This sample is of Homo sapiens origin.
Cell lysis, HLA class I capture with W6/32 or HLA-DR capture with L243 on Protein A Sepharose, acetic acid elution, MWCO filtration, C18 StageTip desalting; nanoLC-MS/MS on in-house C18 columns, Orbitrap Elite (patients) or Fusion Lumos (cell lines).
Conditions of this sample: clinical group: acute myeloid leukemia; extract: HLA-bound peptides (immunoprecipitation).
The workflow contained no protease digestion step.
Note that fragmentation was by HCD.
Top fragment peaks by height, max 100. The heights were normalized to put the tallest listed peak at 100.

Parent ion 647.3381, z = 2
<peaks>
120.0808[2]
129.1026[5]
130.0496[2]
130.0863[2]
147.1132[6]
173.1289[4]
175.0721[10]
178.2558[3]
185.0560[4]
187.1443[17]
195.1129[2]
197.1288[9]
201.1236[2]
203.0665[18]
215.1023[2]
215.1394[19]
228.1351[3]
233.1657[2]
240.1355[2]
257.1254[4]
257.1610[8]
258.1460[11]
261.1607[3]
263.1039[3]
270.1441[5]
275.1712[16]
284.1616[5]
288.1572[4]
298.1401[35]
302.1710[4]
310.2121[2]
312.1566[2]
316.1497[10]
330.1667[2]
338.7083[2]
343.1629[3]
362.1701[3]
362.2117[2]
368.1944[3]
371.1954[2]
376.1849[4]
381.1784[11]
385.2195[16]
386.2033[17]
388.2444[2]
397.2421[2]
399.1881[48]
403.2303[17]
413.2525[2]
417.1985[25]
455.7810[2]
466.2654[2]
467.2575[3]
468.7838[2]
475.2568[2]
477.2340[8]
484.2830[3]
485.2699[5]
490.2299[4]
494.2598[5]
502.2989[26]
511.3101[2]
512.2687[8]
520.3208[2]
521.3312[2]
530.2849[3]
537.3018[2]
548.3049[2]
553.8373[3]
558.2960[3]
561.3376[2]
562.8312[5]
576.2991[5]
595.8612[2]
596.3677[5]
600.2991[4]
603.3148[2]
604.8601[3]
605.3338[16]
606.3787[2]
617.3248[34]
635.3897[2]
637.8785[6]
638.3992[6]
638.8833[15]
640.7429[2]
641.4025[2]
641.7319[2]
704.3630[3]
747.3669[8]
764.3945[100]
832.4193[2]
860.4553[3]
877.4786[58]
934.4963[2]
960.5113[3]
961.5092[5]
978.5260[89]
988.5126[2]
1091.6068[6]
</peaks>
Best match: DSITLFDVQQK, 99%
PTMs: none
Molecular formula: C57H92N14O20
Intensity explained: 81%
Backbone bonds with an ion: 9 of 10
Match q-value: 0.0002
From protein: Coatomer subunit alpha (COPA, P53621)
Location: 470-480
Organism: Homo sapiens
Precursor neutral mass: 1292.662 Da
Stretches of unproven order: D1-S2
Matched peaks:
- Imm-F, 120.0808
- y1-18, 129.1026
- y1-17, 130.0863
- y1, 147.1132
- SI-28 internal, 173.1289
- a2, 175.0721
- b2-18, 185.0560
- IT-28 internal, 187.1443
- IT-18 internal, 197.1288
- SI internal, 201.1236
- b2, 203.0665
- DV internal, 215.1023
- IT internal, 215.1394
- VQ internal, 228.1351
- LF-28 internal, 233.1657
- QQ internal, 257.1254
- y2-18, 257.1610
- y2-17, 258.1460
- LF internal, 261.1607
- FD internal, 263.1039
- y2, 275.1712
- SIT-18 internal, 284.1616
- a3, 288.1572
- b3-18, 298.1401
- SIT internal, 302.1710
- b3, 316.1497
- DVQ internal, 343.1629
- FDV internal, 362.1701
- LFD internal, 376.1849
- y3-18, 385.2195
- y3-17, 386.2033
- b4-18, 399.1881
- y3, 403.2303
- b4, 417.1985
- LFDV internal, 475.2568
- TLFD internal, 477.2340
- y4-17, 485.2699
- FDVQ internal, 490.2299
- y4, 502.2989
- b5-18, 512.2687
- b5, 530.2849
- y9-18^2, 537.3018
- y5-17, 600.2991
- y5, 617.3248
- y6-17, 747.3669
- y6, 764.3945
- y7-17, 860.4553
- y7, 877.4786
- y8-18, 960.5113
- y8, 978.5260
- y9, 1091.6068